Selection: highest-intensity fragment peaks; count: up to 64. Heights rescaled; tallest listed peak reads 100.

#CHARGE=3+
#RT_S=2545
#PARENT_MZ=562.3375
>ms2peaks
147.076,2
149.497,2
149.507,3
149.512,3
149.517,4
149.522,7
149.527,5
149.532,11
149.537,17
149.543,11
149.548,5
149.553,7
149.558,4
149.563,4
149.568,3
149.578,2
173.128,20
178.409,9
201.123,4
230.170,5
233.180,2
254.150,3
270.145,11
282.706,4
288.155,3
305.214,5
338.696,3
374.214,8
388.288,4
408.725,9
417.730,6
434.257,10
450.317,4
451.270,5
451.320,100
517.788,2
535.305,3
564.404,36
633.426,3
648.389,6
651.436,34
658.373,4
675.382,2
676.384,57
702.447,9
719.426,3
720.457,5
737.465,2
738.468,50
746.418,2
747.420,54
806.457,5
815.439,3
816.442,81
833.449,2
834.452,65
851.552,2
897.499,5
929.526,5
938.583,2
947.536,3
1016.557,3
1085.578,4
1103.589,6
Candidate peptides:
1) [TMTpro]-EEIASISSLK[TMTpro] - confident
Mods: a TMTpro tag on the N-terminus and a TMTpro tag on K10; Formula: C62[13C]14H131N13[15N]4O24; Precursor mass error: +0.2 ppm; Intensity explained: 77%; Cleavages seen: 8 of 9; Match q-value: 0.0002; Source protein: Rab GTPase-binding effector protein 1 (RABEP1, Q15276); Organism: Homo sapiens; Precursor neutral mass: 1683.991 Da; Residues whose order the peaks leave open: E2-I3
Ion assignments: 451.32 = y_1, 816.44 = b_5-H2O, 834.45 = b_5, 676.38 = b_3, 747.42 = b_4, 738.47 = y_4, 564.40 = y_2, 651.44 = y_3, 173.13 = internal SI-CO, 270.15 = internal SIS-H2O, 434.26 = b_1, 1103.59 = b_8-H2O, 648.39 = a_3, 929.53 = b_6-H2O, 305.21 = tag ion, 720.46 = y_4-H2O, 806.46 = a_5, 201.12 = internal SI, 658.37 = b_3-H2O, 282.71 = y_2++, 633.43 = y_3-H2O, 947.54 = b_6, 535.31 = a_2, 288.16 = internal SIS, 1016.56 = b_7-H2O, 719.43 = a_4, 851.55 = y_5, 938.58 = y_6

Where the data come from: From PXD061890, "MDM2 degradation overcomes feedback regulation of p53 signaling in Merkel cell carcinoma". This sample is of Homo sapiens origin. Digestion enzyme: trypsin. The fragmentation method was HCD, and the measurements were made on Orbitrap Fusion Lumos.